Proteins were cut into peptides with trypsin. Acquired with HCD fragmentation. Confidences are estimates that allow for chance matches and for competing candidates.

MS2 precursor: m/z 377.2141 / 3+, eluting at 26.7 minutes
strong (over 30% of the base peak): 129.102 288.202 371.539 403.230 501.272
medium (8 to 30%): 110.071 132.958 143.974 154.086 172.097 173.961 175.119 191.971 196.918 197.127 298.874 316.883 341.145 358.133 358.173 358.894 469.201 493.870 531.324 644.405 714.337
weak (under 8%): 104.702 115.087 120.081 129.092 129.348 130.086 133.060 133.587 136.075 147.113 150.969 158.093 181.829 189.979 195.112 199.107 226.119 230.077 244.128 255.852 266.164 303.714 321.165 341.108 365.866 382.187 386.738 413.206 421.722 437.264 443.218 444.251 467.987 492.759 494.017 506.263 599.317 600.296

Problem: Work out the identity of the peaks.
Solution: 158.093 y1-NH3; 175.119 y1; 226.119 b2-NH3; 230.077 int. ND; 244.128 int. KD; 266.164 y4^2; 288.202 y2; 341.145 b3-NH3; 358.133 int. NDQ; 358.173 b3; 371.539 precursor-NH3^3; 386.738 y6^2; 403.230 y3; 413.206 b7-NH3^2; 421.722 b7^2; 444.251 y7^2; 469.201 b4-NH3; 492.759 y8-NH3^2; 501.272 y8^2; 531.324 y4; 599.317 b5; 644.405 y5

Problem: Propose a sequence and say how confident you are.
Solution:
1. KNDQIKDLR (99%)

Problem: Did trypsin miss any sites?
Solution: 2 missed: after K1 and K6.